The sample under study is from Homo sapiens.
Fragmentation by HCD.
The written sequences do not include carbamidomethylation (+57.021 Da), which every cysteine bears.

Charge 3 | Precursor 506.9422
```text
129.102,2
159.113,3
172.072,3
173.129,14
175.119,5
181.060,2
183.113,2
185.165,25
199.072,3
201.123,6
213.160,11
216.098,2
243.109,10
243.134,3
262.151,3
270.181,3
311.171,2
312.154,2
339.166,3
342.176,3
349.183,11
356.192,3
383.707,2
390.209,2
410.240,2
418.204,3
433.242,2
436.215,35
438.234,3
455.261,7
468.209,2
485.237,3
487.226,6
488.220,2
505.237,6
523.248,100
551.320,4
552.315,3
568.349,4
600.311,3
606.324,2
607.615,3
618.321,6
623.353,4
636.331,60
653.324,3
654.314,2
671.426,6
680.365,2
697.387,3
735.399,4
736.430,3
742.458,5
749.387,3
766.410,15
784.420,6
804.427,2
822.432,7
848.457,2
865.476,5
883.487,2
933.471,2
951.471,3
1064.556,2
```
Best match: VINGALESVLSSSSR (confidence 99%)
Mods: none
Elemental formula: C63H111N19O24
Mass error: -0.1 ppm
Explained intensity: 82%
Bond coverage: 11 of 14
Species: Homo sapiens
Neutral mass: 1517.805 Da
Order not fixed by the main ion series: V1-I2, N3-A5
Peak assignments: 523.248 = y5, 636.331 = y6, 436.215 = y4, 185.165 = a2, 766.410 = b8-18, 173.129 = int(LS-28), 349.183 = y3, 213.160 = b2, 243.109 = int(NGA), 822.432 = y8, 455.261 = b5, 618.321 = y6-18, 784.420 = b8, 201.123 = int(LS), 505.237 = y5-18, 865.476 = b9-18, 175.119 = y1, 735.399 = y7, 551.320 = b6-17, 568.349 = b6, 262.151 = y2, 356.192 = int(INGA), 951.471 = y9, 438.234 = b5-17, 697.387 = b7, 172.072 = int(NG), 243.134 = int(LE), 418.204 = y4-18, 883.487 = b9, 804.427 = y8-18, 1064.556 = y10, 680.365 = b7-17, 933.471 = y9-18, 183.113 = int(LS-18)